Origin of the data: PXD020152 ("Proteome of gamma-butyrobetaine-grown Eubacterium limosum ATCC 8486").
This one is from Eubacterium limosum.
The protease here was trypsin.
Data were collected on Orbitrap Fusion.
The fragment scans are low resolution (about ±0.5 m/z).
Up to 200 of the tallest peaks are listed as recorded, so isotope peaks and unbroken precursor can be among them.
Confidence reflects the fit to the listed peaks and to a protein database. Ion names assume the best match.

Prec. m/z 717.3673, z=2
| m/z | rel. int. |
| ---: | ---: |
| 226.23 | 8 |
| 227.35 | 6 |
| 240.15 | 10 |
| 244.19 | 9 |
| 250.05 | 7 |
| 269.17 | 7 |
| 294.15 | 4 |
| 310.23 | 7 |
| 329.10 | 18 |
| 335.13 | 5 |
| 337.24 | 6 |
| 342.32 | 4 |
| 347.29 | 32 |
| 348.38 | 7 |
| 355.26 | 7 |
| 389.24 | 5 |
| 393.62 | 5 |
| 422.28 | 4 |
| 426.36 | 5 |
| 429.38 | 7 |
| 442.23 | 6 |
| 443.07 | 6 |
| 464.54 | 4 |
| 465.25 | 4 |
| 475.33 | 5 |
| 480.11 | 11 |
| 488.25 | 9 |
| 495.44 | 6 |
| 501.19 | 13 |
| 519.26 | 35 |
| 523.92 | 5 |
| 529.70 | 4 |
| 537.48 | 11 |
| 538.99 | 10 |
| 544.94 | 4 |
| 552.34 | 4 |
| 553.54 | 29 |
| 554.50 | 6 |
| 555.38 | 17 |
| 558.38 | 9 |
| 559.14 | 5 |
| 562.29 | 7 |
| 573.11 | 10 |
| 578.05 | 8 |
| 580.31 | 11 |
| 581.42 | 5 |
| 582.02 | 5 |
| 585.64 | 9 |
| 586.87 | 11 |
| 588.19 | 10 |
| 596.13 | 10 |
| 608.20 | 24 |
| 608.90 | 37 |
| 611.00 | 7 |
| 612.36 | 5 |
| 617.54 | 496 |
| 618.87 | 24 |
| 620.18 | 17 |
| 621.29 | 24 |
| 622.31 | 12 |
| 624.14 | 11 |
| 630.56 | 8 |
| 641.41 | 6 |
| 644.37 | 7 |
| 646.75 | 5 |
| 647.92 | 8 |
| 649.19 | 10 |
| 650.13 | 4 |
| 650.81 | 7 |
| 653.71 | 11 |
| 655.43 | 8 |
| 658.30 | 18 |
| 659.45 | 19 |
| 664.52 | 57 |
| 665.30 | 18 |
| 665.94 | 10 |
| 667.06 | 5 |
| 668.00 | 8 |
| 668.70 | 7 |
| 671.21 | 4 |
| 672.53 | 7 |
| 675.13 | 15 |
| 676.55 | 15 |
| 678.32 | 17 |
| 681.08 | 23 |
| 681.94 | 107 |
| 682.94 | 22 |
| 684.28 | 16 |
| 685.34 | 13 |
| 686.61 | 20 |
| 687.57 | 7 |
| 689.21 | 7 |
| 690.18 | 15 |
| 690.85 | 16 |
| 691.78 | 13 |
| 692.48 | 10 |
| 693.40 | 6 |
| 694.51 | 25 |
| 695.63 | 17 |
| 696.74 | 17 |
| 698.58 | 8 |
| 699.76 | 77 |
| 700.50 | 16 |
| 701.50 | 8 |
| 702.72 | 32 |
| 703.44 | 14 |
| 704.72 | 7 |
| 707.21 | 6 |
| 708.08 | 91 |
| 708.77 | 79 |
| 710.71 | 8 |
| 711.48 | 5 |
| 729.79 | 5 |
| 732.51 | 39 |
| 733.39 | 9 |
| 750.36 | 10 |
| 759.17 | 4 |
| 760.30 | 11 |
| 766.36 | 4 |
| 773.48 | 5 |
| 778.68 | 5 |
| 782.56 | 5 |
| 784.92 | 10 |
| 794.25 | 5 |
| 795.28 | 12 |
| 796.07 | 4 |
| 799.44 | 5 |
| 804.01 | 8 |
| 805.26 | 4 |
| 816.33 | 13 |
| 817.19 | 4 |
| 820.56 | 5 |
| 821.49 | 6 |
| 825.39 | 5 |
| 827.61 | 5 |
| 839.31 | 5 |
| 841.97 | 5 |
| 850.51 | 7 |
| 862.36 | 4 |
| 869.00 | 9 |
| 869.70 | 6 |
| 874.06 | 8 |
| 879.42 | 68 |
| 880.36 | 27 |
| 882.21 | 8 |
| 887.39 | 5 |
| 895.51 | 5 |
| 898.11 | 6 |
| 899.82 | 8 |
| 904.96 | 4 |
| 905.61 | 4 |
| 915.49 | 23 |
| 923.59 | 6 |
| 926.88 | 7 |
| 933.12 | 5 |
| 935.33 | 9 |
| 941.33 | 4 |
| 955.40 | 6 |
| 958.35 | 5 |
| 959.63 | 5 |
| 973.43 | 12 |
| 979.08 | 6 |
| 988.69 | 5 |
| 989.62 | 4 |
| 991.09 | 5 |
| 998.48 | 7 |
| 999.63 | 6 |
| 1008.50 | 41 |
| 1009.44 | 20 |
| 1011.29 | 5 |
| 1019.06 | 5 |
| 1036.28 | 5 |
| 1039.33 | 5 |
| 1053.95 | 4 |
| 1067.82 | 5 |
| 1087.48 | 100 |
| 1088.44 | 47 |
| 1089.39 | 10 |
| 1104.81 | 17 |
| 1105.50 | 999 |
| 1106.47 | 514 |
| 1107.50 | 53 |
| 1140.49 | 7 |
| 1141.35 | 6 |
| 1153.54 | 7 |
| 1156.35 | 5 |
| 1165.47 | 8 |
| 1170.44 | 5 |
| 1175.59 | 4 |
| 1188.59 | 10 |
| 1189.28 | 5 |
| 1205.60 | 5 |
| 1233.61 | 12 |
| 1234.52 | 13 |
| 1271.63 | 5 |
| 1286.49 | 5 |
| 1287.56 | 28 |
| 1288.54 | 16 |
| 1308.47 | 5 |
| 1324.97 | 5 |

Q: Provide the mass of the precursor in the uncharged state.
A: Using (m/z − 1.00728) × 2, the mass is 1432.720 Da.

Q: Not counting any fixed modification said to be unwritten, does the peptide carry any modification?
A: Negative.

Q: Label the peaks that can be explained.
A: 347.29 = y(3) +TVK | 519.26 = y(5) +GD | 732.51 = y(7) +NV | 879.42 = y(8) +F | 1008.50 = y(9) +E | 1105.50 = y(10) +P | 553.54 = y(10)++ | 617.54 = y(11)++ +K | 681.94 = y(12)++ +E | 915.49 = b(8) | 1087.48 = b(10) +GD | 1287.56 = b(12) +TV | 708.08 = prec-H2O++ | 733.39 = y(7) M+1 | 880.36 = y(8) M+1 | 1009.44 = y(9) M+1 | 1106.47 = y(10) M+1 | 1288.54 = b(12) M+1

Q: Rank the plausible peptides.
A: AEKPEFNVGDTVK - 99%